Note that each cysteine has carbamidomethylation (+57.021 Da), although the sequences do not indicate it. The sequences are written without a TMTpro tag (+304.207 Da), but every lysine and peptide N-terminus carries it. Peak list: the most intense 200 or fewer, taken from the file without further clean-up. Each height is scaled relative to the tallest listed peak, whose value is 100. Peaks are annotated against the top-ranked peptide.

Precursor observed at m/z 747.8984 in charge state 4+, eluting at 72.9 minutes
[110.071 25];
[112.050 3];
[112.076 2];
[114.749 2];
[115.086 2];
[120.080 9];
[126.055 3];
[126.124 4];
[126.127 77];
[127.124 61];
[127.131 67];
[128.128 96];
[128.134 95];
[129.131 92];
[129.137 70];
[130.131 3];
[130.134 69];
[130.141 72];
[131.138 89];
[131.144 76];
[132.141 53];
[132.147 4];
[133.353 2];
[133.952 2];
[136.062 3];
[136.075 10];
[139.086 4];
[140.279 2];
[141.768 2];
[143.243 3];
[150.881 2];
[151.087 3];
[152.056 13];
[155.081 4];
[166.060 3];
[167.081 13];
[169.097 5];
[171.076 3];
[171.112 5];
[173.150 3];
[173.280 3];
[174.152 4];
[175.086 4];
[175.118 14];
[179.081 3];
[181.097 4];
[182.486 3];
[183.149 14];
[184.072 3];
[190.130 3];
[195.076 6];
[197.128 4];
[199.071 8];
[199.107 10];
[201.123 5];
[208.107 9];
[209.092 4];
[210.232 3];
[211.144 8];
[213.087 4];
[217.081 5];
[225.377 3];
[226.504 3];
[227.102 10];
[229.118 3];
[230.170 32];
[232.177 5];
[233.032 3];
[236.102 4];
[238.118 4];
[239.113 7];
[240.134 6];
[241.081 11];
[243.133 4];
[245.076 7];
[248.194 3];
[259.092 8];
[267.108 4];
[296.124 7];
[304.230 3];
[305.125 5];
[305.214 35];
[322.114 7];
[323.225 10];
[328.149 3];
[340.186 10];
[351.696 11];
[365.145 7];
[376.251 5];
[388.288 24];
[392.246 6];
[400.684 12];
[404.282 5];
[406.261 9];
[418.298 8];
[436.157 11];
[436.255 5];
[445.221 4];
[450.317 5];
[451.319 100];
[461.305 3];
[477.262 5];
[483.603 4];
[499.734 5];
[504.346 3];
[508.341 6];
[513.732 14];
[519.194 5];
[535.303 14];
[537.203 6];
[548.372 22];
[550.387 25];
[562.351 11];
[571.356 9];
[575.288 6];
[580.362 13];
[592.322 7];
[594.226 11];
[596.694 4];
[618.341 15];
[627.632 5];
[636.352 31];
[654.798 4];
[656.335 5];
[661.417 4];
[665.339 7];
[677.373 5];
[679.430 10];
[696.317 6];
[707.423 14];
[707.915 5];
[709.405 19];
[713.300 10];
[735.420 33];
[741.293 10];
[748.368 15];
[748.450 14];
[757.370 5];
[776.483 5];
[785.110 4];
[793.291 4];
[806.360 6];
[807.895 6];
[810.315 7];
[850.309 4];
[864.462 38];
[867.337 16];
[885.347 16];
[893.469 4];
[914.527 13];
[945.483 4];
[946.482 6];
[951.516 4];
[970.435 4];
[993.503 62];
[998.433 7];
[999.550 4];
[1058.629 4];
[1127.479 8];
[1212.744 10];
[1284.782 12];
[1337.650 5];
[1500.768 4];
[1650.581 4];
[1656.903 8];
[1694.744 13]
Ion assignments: 451.319 y1, 128.128 reporter ion, 128.134 reporter ion, 129.131 reporter ion, 131.138 reporter ion, 126.127 reporter ion, 131.144 reporter ion, 130.141 reporter ion, 129.137 reporter ion, 130.134 reporter ion, 127.131 reporter ion, 993.503 b6, 127.124 reporter ion, 132.141 reporter ion, 864.462 b5, 305.214 intact tag, 735.420 b4, 636.352 b3, 709.405 y3, 618.341 b3-H2O, 707.423 a4, 535.303 b2, 580.362 y2, 562.351 y2-H2O, 1212.744 y5, 713.300 internal PLEEDE, 340.186 internal EPL, 571.356 y4++, 406.261 b1, 1656.903 y9, 893.469 y10++, 132.147 reporter ion, 126.124 reporter ion, 130.131 reporter ion
Best match: TETVEEPLEEDEAAKEEK
Confidence: near certain
Alternatives: nothing close
PTMs: only the fixed ones
Elemental formula: C110[13C]21H213N23[15N]6O48
Calculated monoisotopic mass: 2987.5644 Da
Matched intensity: 61%
Bond coverage: 13 of 17
Protein: Endoplasmin (Hsp90b1, P08113)
Protein's organism: Mus musculus

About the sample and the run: The sample was sourced from Mus musculus. The sample: material: chondrocytes; extract: phosphopeptide enriched (Fe-NTA); fraction: 08. The sample was digested using trypsin. The instrument used was Orbitrap Fusion Lumos.